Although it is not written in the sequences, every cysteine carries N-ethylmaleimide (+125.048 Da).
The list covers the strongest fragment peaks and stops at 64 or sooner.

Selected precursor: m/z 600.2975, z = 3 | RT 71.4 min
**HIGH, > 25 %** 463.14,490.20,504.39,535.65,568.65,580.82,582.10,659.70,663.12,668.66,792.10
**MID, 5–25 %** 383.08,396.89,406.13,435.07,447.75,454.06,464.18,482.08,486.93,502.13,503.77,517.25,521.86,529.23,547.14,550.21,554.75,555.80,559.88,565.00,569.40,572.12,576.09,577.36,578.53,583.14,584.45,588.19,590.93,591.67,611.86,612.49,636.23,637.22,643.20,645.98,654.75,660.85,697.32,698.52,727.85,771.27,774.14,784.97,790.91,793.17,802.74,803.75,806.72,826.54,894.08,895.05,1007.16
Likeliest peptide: AWEHIQEIESLGGMAK, very high
Formula: C79H123N21O25S | Monoisotopic mass: 1797.8720 Da | Precursor mass error: -0.7 ppm | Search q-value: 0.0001 | Residues the ladder does not order: A1-W2, E3-I5, G13-K16
Annotated peaks: y4 = 406.13, y5 +G = 463.14, y6 +L = 576.09, y7 +S = 663.12, y8 +E = 792.10, y8²⁺ = 396.89, y11²⁺ +QEI = 582.10, y14²⁺ +EHI = 771.27, b5 = 637.22, b6²⁺ +Q = 383.08, b7 +E = 894.08, b7²⁺ = 447.75, b8 +I = 1007.16, b8²⁺ = 504.39, b9²⁺ +E = 568.65, b10²⁺ +S = 612.49, b11²⁺ +L = 668.66, b12²⁺ +G = 697.32, b11-H2O²⁺ = 659.70, y5+i = 464.18, y8+i = 793.17, b7+i = 895.05

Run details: Enzymatic digestion was performed using trypsin. Acquisition details: instrument Orbitrap Fusion Lumos, fragmentation CID. Fragments were measured at unit resolution, so match them within 0.5 m/z.